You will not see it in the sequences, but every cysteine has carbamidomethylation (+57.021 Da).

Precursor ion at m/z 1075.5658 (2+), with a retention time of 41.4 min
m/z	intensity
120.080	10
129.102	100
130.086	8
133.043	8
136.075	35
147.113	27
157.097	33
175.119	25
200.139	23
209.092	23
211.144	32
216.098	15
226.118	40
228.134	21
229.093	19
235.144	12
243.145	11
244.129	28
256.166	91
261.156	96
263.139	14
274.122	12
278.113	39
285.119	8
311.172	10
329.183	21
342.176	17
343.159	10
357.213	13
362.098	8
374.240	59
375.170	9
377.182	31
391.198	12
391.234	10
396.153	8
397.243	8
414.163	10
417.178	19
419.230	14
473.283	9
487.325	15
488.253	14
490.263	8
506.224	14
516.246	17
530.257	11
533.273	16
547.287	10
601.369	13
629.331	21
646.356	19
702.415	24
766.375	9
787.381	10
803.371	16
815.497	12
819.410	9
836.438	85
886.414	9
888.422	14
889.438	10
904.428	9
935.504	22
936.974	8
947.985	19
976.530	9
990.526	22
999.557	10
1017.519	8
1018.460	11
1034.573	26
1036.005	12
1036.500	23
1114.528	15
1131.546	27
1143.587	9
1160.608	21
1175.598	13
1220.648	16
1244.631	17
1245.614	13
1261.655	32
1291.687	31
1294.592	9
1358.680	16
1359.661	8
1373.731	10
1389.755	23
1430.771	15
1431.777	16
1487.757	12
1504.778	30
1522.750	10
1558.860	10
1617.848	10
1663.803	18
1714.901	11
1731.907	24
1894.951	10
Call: GVVYNIDKTGQCLTNIINK - near certain
Modifications: only the fixed ones
Molecular formula: C93H156N26O30S
Calculated mass: 2149.1201 Da
Precursor error: -1.4 ppm
Share of listed intensity explained: 61%
Bond coverage: 16 of 18
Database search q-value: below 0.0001
Protein match: Cell division protein FtsA (ftsA, A0A2M8TW97)
Position in protein: 45-63
Taxon: Prevotella intermedia
Precursor neutral mass: 2149.117 Da
Assignments:
m/z 147.113: y1+
m/z 261.156: y2+
m/z 374.240: y3+
m/z 487.325: y4+
m/z 601.369: y5+
m/z 702.415: y6+
m/z 815.497: y7+
m/z 1160.608: y10+
m/z 1261.655: y11+
m/z 1389.755: y12+
m/z 1504.778: y13+
m/z 1617.848: y14+
m/z 1731.907: y15+
m/z 1894.951: y16+
m/z 947.985: y16++
m/z 157.097: b2+
m/z 256.166: b3+
m/z 419.230: b4+
m/z 533.273: b5+
m/z 646.356: b6+
m/z 990.526: b9+
m/z 1175.598: b11+
m/z 1663.803: b15+
m/z 130.086: y1-NH3+
m/z 243.145: y2-H2O+
m/z 244.129: y2-NH3+
m/z 357.213: y3-NH3+
m/z 1143.587: y10-NH3+
m/z 1244.631: y11-NH3+
m/z 1487.757: y13-NH3+
m/z 516.246: b5-NH3+
m/z 629.331: b6-NH3+
m/z 766.375: b14-H2O++
m/z 936.974: b17-NH3++
m/z 129.102: a2+
m/z 391.234: a4+
m/z 200.139: int. NI-CO
m/z 216.098: int. TN
m/z 228.134: int. NI
m/z 235.144: int. VY-CO
m/z 263.139: int. VY
m/z 274.122: int. CL
m/z 278.113: int. YN
m/z 311.172: int. LTN-H2O
m/z 329.183: int. LTN
m/z 343.159: int. NID
m/z 375.170: int. CLT
m/z 377.182: int. VYN
m/z 391.198: int. YNI
m/z 490.263: int. VYNI
m/z 506.224: int. YNID
m/z 133.043: imm C(cam)
m/z 136.075: imm Y
Probably co-isolated: NNLSESDVAWVVPHEANLR (2+, m/z 1075.53): y1+ 175.119, b2+ 229.093, b3+ 342.176, y4+ 473.283, y7+ 836.438, y8+ 935.504, y9+ 1034.573, y10+ 1220.648, y11+ 1291.687

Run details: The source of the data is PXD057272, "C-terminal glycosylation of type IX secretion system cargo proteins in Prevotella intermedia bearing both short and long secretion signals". Source organism: Prevotella intermedia ATCC 25611 = DSM 20706. Sample details: strain: ATCC 25611; medium: brain-heart infusion and tryptic soy broth with hemin, vitamin K and cysteine; time: 24 h growth. The digesting enzyme was trypsin. MS used: Orbitrap Fusion Lumos.